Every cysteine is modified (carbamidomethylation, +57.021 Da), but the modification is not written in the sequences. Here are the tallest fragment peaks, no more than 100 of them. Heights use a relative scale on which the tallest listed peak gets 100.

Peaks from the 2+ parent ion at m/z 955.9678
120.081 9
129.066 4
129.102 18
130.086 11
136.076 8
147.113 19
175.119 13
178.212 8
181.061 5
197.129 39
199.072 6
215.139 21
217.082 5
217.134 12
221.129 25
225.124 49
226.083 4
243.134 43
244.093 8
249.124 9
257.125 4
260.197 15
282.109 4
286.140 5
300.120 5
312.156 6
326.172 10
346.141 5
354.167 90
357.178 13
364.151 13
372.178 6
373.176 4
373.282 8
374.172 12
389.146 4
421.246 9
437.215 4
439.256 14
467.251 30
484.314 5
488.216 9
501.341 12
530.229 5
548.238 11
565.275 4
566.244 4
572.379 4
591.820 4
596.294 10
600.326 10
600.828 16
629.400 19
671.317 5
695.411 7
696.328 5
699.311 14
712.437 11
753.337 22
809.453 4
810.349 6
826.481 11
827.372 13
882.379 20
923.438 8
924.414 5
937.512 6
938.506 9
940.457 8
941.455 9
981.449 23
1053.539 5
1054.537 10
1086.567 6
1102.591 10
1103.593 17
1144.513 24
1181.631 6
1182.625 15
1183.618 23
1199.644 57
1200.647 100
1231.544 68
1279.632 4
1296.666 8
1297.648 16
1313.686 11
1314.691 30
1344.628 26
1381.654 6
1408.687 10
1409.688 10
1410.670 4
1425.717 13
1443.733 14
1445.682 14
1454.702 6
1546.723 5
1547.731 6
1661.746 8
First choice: no confident match
Neutral mass: 1909.921 Da

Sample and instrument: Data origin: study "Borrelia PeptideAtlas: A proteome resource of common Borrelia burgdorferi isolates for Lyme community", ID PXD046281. The biological material was derived from Borreliella burgdorferi. Experimental condition: run type: fraction series; strain: B31-5A4; extract: total proteome, high pH reversed-phase fractionation; fraction: fraction 3.